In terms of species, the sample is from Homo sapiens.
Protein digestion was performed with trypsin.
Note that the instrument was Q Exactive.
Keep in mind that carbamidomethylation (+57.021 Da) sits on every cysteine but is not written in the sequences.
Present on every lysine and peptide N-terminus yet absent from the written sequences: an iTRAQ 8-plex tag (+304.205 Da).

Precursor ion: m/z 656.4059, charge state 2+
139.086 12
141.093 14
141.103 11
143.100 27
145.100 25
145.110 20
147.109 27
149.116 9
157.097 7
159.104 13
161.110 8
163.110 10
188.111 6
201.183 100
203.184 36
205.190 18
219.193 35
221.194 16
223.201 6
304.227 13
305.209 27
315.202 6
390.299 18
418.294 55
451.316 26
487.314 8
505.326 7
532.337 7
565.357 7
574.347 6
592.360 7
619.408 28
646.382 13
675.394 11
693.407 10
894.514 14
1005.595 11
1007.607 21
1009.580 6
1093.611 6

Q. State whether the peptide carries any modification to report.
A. No.

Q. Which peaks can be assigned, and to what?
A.
451.32,y1+
619.41,y3+
894.51,y6+
418.29,b1+
505.33,b2+
592.36,b3+
693.41,b4+
487.31,b2-H2O+
574.35,b3-H2O+
675.39,b4-H2O+
390.30,a1+
305.21,intact tag

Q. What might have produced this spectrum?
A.
#1 ISSTPAK, 98%

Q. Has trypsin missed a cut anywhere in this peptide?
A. Missed sites: 0.

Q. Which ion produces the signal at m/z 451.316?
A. The identity of the m/z 451.316 peak is y1+: the last residue (K), charge 1+.